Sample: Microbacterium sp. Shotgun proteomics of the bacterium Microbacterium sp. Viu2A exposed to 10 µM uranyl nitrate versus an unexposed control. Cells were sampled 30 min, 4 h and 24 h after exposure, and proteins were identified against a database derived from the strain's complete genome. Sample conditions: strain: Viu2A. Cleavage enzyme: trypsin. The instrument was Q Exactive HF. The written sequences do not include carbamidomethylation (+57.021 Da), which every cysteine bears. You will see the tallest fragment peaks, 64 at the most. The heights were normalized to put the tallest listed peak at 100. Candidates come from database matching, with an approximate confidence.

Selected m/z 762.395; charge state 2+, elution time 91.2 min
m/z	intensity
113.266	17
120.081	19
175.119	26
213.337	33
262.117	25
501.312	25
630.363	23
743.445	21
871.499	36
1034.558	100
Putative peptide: GFGEVYQLEGGIVR
How sure: very strong
Bond coverage: 7 of 13
Neutral mass: 1522.775 Da
Order taken from the database: G1-G3, E4-V5, G10-V13
Fragment assignments:
113.266	17	unknown
120.081	19	immonium F
175.119	26	y1
213.337	33	unknown
262.117	25	b3
501.312	25	y5
630.363	23	y6
743.445	21	y7
871.499	36	y8
1034.558	100	y9